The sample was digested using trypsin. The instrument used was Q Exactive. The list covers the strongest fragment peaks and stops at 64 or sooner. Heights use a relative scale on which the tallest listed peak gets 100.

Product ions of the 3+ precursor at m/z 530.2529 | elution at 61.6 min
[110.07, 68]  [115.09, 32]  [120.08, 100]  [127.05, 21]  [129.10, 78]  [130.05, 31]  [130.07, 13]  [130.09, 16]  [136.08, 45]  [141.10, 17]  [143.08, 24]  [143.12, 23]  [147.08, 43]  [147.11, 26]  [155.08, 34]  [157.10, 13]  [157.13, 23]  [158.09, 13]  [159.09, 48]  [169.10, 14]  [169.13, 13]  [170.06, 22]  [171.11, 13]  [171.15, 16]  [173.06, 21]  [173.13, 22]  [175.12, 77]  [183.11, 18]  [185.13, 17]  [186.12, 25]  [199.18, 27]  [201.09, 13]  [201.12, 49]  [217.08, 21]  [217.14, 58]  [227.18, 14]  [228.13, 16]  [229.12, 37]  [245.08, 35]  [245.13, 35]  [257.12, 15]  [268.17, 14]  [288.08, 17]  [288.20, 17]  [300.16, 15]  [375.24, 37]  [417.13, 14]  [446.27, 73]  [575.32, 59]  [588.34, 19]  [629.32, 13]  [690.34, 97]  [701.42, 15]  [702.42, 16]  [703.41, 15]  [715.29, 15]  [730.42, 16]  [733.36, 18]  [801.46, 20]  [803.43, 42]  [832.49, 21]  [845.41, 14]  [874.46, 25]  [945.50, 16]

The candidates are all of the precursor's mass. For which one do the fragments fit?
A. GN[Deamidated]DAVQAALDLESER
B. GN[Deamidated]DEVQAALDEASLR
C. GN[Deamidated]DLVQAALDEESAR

B

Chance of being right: 0.98
Peak annotations:
158.09,y1-NH3
173.06,b2
175.12,y1
288.08,b3
288.20,y2
300.16,int. ALD
375.24,y3
417.13,b4
446.27,y4
575.32,y5
690.34,y6
715.29,b7
803.43,y7
874.46,y8
945.50,y9